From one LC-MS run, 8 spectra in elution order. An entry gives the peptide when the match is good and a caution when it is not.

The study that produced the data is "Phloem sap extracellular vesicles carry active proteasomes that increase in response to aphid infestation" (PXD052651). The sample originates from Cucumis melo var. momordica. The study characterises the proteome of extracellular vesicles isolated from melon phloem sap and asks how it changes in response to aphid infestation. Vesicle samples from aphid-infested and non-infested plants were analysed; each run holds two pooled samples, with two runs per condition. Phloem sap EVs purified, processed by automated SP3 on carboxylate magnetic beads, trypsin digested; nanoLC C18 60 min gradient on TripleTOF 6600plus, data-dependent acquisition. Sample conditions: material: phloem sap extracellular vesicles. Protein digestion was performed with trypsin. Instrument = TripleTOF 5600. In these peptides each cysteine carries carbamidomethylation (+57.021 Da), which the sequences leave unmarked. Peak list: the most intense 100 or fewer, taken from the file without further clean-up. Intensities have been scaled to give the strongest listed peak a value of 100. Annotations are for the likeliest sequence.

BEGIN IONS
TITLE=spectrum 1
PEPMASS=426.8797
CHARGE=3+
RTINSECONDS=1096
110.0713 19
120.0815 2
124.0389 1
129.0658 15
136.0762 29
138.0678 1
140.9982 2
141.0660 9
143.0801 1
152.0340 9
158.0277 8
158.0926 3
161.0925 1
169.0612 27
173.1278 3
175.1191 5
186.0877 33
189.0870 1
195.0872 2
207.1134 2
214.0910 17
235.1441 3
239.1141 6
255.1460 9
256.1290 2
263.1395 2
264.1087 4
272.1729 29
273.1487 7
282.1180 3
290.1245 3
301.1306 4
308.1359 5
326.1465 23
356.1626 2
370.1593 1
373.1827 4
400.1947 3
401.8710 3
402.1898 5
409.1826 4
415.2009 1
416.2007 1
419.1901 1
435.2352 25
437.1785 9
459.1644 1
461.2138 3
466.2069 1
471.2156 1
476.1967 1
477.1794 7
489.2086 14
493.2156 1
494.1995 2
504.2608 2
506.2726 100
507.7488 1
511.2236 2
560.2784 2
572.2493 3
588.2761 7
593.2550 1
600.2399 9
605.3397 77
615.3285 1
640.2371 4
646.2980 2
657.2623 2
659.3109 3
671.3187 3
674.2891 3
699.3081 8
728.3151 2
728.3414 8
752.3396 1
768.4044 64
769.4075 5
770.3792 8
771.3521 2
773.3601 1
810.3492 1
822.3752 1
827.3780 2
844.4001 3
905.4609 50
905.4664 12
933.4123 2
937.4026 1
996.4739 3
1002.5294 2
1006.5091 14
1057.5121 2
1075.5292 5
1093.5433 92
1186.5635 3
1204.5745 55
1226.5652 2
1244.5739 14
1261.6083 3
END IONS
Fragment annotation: -
Call: not identified

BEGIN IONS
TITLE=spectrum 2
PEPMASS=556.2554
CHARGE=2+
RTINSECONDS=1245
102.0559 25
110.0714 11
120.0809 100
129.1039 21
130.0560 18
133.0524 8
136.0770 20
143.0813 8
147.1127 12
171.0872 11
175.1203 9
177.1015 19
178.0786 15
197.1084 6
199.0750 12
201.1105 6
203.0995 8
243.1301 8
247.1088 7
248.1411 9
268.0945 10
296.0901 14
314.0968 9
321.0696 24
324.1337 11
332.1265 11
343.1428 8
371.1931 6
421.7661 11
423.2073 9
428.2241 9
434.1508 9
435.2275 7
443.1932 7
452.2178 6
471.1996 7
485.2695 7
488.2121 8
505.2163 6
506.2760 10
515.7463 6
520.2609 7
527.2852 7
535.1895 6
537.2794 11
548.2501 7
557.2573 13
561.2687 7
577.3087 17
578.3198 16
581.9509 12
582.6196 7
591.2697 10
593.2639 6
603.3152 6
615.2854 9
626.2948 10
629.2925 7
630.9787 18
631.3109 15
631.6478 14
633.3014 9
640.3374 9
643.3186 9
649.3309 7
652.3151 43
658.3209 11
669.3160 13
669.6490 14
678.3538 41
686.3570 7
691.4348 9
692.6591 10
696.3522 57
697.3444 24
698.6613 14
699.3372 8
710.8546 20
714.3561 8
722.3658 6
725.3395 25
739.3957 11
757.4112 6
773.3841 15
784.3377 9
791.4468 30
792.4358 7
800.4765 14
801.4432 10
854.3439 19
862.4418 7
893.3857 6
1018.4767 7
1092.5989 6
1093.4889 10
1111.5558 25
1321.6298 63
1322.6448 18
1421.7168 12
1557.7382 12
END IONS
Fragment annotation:
- y1, 175.1203
- y3, 435.2275
- y4, 506.2760
- y5, 577.3087
- y6, 678.3538
- y7, 791.4468
- b2, 321.0696
- b3, 434.1508
- imm Y, 136.0770
Call: CCITAAPYR (0.85)

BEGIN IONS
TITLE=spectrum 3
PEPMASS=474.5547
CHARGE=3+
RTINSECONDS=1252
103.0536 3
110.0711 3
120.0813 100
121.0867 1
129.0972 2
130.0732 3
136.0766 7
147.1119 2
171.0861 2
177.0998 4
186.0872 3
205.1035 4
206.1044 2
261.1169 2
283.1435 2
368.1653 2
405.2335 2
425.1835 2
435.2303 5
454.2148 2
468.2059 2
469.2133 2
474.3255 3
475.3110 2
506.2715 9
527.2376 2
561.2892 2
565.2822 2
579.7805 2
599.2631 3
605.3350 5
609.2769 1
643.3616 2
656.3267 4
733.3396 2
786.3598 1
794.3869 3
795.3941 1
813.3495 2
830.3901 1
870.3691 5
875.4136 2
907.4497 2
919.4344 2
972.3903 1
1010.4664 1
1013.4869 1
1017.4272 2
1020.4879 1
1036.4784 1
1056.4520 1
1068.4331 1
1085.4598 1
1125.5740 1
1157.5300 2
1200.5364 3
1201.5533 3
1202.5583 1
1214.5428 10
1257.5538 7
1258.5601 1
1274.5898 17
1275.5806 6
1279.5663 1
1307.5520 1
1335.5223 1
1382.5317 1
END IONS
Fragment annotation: -
Call: no confident match

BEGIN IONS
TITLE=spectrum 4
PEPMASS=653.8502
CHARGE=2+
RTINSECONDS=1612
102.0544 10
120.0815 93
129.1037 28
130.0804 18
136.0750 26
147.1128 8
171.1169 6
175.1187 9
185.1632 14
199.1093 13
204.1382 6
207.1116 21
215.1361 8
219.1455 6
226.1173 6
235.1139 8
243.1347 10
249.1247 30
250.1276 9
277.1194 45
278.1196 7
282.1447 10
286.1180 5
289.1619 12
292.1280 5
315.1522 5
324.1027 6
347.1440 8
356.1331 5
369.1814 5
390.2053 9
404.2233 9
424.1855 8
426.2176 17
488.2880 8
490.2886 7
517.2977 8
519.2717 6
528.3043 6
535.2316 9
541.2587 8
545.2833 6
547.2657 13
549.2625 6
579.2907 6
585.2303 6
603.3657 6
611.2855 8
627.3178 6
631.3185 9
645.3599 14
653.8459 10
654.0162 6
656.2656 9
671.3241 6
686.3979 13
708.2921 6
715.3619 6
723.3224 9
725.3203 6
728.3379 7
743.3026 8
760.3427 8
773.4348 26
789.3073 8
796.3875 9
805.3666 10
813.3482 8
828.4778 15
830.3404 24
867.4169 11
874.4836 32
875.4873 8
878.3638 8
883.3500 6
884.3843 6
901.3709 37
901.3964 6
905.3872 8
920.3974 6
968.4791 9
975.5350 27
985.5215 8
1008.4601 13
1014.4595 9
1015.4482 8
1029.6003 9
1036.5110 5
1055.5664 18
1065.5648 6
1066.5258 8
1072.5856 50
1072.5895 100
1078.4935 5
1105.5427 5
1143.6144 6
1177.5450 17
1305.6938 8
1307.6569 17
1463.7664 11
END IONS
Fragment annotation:
- y1, 147.1128
- y6, 686.3979
- y7, 773.4348
- y8, 874.4836
- y9, 975.5350
- y10, 1072.5895
- y11, 1143.6144
- y10-NH3, 1055.5664
- a2, 207.1116
- precursor²⁺, 653.8459
- imm E, 102.0544
- imm Y, 136.0750
- y8 M+1, 875.4873
Call: YAPTTSPLSIEK (0.95)

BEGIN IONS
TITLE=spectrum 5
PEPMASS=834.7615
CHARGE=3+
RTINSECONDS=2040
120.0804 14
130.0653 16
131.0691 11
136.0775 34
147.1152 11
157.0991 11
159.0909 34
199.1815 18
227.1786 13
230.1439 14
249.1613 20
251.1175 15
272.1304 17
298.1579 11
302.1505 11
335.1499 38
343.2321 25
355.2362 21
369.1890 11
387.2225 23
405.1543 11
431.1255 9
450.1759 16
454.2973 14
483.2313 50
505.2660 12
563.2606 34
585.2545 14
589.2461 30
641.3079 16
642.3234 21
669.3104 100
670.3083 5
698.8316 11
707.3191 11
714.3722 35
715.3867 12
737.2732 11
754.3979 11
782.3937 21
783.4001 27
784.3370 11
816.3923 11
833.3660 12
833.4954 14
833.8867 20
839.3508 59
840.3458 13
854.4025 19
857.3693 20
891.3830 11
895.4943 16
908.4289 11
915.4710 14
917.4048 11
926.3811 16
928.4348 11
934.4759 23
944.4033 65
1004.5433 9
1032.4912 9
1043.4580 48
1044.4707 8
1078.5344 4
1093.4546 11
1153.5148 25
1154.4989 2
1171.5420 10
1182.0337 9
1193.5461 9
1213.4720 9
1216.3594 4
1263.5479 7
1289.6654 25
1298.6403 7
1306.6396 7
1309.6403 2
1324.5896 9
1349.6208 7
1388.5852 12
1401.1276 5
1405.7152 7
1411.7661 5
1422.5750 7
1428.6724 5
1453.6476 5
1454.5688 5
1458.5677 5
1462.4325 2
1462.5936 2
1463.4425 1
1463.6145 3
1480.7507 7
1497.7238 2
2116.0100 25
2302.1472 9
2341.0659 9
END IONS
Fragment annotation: -
Call: no peptide assigned

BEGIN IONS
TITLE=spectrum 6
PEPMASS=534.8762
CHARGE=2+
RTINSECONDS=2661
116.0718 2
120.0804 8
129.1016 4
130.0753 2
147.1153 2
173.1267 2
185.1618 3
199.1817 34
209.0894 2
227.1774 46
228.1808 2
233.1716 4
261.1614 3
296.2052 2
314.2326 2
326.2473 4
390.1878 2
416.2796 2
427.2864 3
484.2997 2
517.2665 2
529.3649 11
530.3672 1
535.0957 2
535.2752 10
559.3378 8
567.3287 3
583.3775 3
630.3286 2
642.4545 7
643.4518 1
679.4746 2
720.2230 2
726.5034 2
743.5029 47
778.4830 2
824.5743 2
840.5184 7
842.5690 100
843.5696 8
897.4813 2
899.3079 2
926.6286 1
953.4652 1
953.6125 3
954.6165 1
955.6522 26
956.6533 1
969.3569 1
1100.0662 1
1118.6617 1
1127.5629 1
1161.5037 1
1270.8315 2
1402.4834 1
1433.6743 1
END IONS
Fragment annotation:
- y1, 147.1153
- y4, 416.2796
- y5, 529.3649
- y6, 642.4545
- y7, 743.5029
- y8, 842.5690
- y9, 955.6522
- b2, 227.1774
- b3, 326.2473
- b4, 427.2864
- y1-H2O, 129.1016
- y8-H2O, 824.5743
- a2, 199.1817
- b2 M+1, 228.1808
- y5 M+1, 530.3672
- y6 M+1, 643.4518
- y8 M+1, 843.5696
- y9 M+1, 956.6533
Call: ILVTLLGVLK (0.95)

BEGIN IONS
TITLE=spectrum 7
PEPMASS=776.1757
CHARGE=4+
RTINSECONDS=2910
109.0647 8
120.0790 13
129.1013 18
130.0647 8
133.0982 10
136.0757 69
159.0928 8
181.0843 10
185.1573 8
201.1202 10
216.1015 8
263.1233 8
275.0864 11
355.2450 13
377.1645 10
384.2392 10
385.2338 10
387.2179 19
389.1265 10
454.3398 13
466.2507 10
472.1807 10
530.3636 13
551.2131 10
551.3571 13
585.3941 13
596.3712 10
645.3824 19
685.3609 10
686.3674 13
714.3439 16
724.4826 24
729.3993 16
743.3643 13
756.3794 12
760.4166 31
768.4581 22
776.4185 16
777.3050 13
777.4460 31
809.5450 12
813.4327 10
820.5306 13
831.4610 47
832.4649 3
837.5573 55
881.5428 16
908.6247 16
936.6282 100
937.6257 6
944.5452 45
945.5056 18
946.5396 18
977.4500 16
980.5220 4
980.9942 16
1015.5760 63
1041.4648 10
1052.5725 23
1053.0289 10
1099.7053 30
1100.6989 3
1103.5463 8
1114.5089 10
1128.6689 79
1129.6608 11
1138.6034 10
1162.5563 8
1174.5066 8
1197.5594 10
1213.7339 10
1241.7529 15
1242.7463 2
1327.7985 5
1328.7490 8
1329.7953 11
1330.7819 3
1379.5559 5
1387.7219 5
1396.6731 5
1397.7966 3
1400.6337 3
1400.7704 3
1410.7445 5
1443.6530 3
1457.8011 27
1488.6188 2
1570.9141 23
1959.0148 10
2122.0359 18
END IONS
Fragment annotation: -
Call: unidentified

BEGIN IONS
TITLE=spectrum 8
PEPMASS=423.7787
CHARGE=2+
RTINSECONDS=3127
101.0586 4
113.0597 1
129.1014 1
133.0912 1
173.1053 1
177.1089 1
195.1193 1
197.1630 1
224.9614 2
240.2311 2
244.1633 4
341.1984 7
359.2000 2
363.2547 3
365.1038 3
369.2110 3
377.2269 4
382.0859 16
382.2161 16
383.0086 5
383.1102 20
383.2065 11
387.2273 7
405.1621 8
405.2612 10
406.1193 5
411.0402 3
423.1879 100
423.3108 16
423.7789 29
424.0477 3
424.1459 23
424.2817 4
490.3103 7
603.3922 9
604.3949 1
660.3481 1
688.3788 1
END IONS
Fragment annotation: -
Call: unknown